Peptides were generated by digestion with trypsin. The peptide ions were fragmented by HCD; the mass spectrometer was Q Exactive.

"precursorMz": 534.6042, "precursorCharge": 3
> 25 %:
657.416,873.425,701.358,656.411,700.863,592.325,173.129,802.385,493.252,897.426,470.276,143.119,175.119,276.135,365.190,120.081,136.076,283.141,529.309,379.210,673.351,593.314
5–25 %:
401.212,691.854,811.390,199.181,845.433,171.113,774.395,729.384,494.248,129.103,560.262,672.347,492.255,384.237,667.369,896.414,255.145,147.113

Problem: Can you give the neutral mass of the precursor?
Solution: By the relation M = (m/z − 1.00728) × 3, M is 1600.791 Da.

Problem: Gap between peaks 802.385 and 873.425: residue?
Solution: Gap 71.040: alanine (A), residue mass 71.037.

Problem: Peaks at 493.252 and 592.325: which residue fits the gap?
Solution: A residue mass of 99.068, that of valine (V), matches the observed gap of 99.073.

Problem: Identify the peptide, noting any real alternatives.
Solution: {"RMQGSLEAHVNGFR": "99%"}

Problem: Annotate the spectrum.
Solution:
120.081 → imm. F
175.119 → y1
365.190 → y6++
379.210 → y3
493.252 → y4
560.262 → b5
592.325 → y5
673.351 → b6
729.384 → y6
774.395 → a7
802.385 → b7
845.433 → a8
873.425 → b8

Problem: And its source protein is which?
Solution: FACT complex subunit SPT16 (Supt16h, Q920B9), residues 675 to 688 (shared; other genes: 1).

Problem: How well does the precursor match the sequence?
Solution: With a calculated m/z of 534.6037, the error comes to +1.0 ppm.